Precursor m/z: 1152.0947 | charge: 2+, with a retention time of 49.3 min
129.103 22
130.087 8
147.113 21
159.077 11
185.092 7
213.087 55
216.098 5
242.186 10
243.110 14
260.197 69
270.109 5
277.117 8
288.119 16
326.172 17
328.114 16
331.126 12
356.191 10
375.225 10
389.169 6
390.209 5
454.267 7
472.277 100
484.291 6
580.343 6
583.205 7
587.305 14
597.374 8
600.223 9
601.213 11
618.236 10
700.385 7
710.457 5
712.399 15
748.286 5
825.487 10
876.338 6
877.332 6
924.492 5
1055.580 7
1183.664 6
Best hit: TGETNDFELLKNQLLDPDIK, probability 99%
Elemental formula: C101H163N25O36; Mass error: +2.4 ppm; Share of listed intensity explained: 89%; Cleavages seen: 12 of 19; Observed mass: 2302.175 Da; Order not fixed by the main ion series: T1-G2, N5-D6, F7-L10, N12-L14
Peak identities:
129.103 22 y1-H2O
130.087 8 y1-NH3
147.113 21 y1
159.077 11 b2
185.092 7 internal-DP-CO
213.087 55 internal-DP
216.098 5 internal-TN
242.186 10 y2-H2O
243.110 14 internal-NQ
260.197 69 y2
270.109 5 b3-H2O
277.117 8 internal-FE
288.119 16 b3
326.172 17 internal-LDP
328.114 16 internal-DPD
331.126 12 internal-TND
356.191 10 internal-NQL
375.225 10 y3
389.169 6 b4
390.209 5 ?
454.267 7 y4-H2O
472.277 100 y4
484.291 6 internal-LKNQ
580.343 6 ?
583.205 7 ?
587.305 14 y5
597.374 8 ?
600.223 9 b6-H2O
601.213 11 b6-NH3
618.236 10 b6
700.385 7 y6
710.457 5 ?
712.399 15 ?
748.286 5 b7-NH3
825.487 10 ?
876.338 6 b8-H2O
877.332 6 b8-NH3
924.492 5 ?
1055.580 7 y9
1183.664 6 y10

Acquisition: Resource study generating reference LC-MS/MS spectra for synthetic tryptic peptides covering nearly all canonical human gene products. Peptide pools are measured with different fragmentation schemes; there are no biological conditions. Recorded for this sample: run type: standard. Fragmentation method: HCD. Origin: chemical peptide synthesis.